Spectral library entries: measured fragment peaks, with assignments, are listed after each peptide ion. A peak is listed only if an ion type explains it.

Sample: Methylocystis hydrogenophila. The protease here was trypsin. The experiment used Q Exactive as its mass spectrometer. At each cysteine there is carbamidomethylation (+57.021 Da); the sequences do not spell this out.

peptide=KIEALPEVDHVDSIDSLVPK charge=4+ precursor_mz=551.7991
244.166,1.000 <y2>
555.351,0.373 <b5>
442.266,0.305 <b4>
658.377,0.280 <y6>
717.367,0.189 <b13²⁺>
343.234,0.151 <y3>
527.356,0.134 <a5>
226.155,0.128 <y2-H2O>
543.355,0.119 <y5>
708.363,0.118 <b13-H2O²⁺>
673.852,0.116 <b12²⁺>
298.140,0.108 <int. DSI-H2O>
566.803,0.108 <b10²⁺>
578.257,0.092 <int. PEVDH>
825.421,0.091 <y15²⁺>
316.150,0.089 <int. DSI>
973.520,0.088 <y9>
201.124,0.085 <int. SI>
173.129,0.081 <int. SI-CO>
227.102,0.078 <int. PE>
414.272,0.067 <a4>
677.328,0.061 <int. PEVDHV>
314.171,0.058 <int. IEA>
199.108,0.056 <int. PE-CO>
352.161,0.054 <int. VDH>
Confidence in the match: high, 99%